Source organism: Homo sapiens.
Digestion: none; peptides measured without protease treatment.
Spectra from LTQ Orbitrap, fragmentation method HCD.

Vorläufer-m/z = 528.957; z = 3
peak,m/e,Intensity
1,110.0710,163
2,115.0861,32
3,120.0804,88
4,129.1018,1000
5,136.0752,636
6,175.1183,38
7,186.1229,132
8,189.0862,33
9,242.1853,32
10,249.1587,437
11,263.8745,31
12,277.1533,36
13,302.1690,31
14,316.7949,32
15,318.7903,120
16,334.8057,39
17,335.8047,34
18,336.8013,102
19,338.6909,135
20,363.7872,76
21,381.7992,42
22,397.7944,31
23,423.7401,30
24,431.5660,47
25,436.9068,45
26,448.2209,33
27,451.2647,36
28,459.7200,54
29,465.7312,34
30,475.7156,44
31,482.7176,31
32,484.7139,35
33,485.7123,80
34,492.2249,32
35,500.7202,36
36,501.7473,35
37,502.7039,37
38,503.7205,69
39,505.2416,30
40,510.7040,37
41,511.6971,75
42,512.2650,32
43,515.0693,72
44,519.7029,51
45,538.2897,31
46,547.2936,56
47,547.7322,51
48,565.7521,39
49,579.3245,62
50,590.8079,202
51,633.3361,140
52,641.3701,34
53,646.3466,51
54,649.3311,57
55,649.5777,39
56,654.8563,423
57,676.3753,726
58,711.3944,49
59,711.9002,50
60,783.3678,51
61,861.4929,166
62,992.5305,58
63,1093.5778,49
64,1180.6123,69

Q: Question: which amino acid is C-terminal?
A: Tyrosine, written Y.

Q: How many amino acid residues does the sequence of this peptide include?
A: Residues: 13.

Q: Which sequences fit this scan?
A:
1) YIKSTMGKPQRLY, 99%

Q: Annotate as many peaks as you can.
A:
| m/z | ion |
|---|---|
| 136.0752 | imm(Y) |
| 186.1229 | int(GK) |
| 189.0862 | int(ST) |
| 242.1853 | int(IK) |
| 249.1587 | a2 |
| 277.1533 | b2 |
| 338.6909 | y5 2+ |
| 436.9068 | y11 3+ |
| 448.2209 | int(KSTM) |
| 451.2647 | y3 |
| 538.2897 | y9-H2O 2+ |
| 547.2936 | y9 2+ |
| 579.3245 | y4 |
| 590.8079 | y10 2+ |
| 646.3466 | y11-NH3 2+ |
| 654.8563 | y11 2+ |
| 676.3753 | y5 |
| 711.3944 | y12 2+ |
| 711.9002 | y12 2+ isotope |
| 861.4929 | y7 |
| 992.5305 | y8 |
| 1093.5778 | y9 |
| 1180.6123 | y10 |